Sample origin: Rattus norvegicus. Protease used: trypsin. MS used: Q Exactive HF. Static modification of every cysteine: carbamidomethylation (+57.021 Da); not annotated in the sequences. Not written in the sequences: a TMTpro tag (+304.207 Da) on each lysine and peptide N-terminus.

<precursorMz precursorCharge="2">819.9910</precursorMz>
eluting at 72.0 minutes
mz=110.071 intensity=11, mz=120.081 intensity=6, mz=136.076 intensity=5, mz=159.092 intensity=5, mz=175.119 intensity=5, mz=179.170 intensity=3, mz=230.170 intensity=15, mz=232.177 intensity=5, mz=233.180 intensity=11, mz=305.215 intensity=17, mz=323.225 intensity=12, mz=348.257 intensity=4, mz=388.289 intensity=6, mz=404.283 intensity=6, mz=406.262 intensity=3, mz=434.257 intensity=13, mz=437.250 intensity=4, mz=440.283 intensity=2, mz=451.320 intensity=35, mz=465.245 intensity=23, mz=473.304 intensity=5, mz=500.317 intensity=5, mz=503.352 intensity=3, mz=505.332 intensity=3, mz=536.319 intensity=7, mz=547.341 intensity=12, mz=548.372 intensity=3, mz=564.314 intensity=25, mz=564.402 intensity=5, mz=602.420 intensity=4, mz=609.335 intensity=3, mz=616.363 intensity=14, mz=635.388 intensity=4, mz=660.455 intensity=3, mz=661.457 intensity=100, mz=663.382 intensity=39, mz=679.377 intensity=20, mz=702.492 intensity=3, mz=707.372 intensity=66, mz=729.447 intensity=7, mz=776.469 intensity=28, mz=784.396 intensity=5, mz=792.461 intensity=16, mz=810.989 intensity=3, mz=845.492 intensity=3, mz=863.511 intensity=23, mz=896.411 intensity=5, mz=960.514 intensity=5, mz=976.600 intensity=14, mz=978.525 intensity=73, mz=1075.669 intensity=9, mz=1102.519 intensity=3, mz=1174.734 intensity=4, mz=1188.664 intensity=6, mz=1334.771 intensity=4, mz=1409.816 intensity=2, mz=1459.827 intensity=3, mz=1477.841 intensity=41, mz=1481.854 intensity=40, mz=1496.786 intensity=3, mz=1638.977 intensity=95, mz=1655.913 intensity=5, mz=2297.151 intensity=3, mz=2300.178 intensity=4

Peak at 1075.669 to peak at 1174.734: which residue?
The match is valine (V): gap 99.065, residue mass 99.068.

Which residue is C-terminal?
That is lysine (K).

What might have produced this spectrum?
CVVLSDPLK, probability 99%

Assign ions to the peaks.
intact tag (305.215); a1 (437.250); y1 (451.320); b1 (465.245); a2 (536.319); b2 (564.314); y2 (564.402); a3 (635.388); y3 (661.457); b3 (663.382); b4 (776.469); p-H2O²⁺ (810.989); b5-H2O (845.492); b6-H2O (960.514); y6 (976.600); b6 (978.525); y7 (1075.669); y8 (1174.734); b8 (1188.664); p (1638.977)